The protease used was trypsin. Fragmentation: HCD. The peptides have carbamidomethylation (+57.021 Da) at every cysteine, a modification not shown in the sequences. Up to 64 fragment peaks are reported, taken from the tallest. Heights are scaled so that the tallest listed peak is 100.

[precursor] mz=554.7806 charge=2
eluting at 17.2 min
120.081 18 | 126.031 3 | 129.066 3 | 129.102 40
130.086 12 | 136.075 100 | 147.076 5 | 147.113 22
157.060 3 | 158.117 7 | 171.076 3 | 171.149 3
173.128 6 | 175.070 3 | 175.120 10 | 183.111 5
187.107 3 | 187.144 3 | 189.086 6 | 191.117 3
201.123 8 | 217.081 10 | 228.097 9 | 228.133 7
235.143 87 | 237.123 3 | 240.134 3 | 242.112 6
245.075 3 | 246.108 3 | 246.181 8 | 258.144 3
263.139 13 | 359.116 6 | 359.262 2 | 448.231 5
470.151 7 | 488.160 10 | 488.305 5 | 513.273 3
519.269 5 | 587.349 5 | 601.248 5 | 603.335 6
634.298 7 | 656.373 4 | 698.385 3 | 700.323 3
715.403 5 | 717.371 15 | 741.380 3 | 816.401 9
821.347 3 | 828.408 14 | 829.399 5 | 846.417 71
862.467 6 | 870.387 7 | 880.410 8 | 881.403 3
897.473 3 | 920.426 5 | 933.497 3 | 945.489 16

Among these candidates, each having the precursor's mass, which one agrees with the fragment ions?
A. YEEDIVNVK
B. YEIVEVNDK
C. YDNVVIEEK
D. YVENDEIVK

Best fit: D
b and y ions with a match: 3 for A, 3 for B, 2 for C and 9 for D.

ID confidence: confident, 99%
Assigned peaks:
129.102  y1-H2O
130.086  y1-NH3
136.075  immonium Y
147.113  y1
217.081  int. DE-CO
235.143  a2
245.075  int. DE
246.181  y2
263.139  b2
359.116  int. END
359.262  y3
488.160  int. ENDE
488.305  y4
603.335  y5
717.371  y6
828.408  y7-H2O
829.399  y7-NH3
846.417  y7
945.489  y8